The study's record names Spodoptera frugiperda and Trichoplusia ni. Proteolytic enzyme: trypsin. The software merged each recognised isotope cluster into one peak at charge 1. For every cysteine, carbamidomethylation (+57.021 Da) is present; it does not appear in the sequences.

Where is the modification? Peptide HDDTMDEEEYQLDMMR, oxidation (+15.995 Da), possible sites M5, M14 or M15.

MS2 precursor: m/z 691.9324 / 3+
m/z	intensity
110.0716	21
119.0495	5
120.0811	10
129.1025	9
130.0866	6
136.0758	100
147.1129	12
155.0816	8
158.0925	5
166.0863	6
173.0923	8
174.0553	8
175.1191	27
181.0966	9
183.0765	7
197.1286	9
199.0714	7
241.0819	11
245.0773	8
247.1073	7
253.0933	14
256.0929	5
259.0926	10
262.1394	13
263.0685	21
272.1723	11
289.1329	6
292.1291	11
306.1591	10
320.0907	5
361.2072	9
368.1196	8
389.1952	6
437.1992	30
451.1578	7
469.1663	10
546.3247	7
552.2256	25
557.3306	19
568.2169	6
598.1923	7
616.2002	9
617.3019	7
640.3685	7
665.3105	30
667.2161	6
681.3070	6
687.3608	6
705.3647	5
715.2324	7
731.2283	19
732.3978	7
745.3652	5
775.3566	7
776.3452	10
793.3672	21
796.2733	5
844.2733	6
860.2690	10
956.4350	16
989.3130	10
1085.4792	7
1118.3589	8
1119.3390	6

Result: site M5, HDDTM(+15.99)DEEEYQLDMMR. Judged by y(3) at 437.1992, y(4) at 552.2256 and y(5) at 665.3105, the fit is to M5 and not to M14. Fits M5, not M15: y(3) at 437.1992, y(4) at 552.2256 and y(5) at 665.3105.

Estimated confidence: 99%
Fragment assignments: Y immonium at 136.0758, y(3) at 437.1992, y(5) at 665.3105, y(1) at 175.1191, y(4) at 552.2256, y(6) at 793.3672, int M(+15.99)D at 263.0685, H immonium at 110.0716, b(6) at 731.2283, y(7) at 956.4350, b(2) at 253.0933, int YQ at 292.1291, int EE-18 at 241.0819, b(4) at 469.1663, int EE at 259.0926, b(8) at 989.3130, y(6)-17 at 776.3452, b(7) at 860.2690, y(2) at 306.1591, b(5) at 616.2002, b(3) at 368.1196, int DE at 245.0773, b(9) at 1118.3589, y(6)-18 at 775.3566, b(4)-18 at 451.1578, y(8) at 1085.4792, b(5)-18 at 598.1923, y(2)-17 at 289.1329, b(7)-64 at 796.2733, y(1)-17 at 158.0925